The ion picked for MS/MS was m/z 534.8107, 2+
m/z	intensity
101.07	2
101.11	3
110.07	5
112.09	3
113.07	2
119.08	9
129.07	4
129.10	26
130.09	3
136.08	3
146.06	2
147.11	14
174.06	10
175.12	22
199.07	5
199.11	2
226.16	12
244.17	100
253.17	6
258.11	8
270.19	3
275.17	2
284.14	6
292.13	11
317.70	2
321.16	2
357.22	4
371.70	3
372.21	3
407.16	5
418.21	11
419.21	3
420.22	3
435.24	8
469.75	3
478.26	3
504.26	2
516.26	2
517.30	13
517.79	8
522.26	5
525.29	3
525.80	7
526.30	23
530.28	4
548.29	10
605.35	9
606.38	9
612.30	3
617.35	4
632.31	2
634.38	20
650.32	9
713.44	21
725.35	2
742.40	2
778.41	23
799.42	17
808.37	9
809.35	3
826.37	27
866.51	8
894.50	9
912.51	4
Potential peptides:
  LRGHGIPYR [0.99]
Modified residues: none | Molecular formula: C48H77N17O11 | Mass error: +7.5 ppm | Share of listed intensity explained: 30% | Bonds covered: 6 of 8 | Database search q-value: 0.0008 | Species: Acididesulfobacillus acetoxydans | Neutral mass: 1067.607 Da | Order taken from the database: G5-I6, P7-Y8
Ion assignments: 175.12 = y(1); 435.24 = y(3); 605.35 = y(5); 742.40 = y(6); 371.70 = y(6)²⁺; 799.42 = y(7); 478.26 = y(8)²⁺; 270.19 = b(2); 634.38 = b(6); 317.70 = b(6)²⁺; 894.50 = b(8); 321.16 = y(2)-NH3; 418.21 = y(3)-NH3; 469.75 = y(8)-NH3²⁺; 253.17 = b(2)-NH3; 617.35 = b(6)-NH3; 866.51 = a(8); 525.80 = precursor-H2O²⁺; 526.30 = precursor-NH3²⁺; 110.07 = immonium H; 112.09 = immonium R-NH3; 136.08 = immonium Y

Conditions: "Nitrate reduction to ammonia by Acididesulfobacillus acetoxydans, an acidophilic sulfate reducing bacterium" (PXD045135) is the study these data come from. The sample under study is from Acididesulfobacillus acetoxydans. The sample: strain: DSM 29876; material: cells; medium: anoxic basal medium with glycerol and yeast extract; time: mid-exponential phase; treatment: sulfate as electron acceptor (20 mM sulfate). Cleaved with trypsin. The fragmentation method was HCD, and the measurements were made on Orbitrap Exploris 480.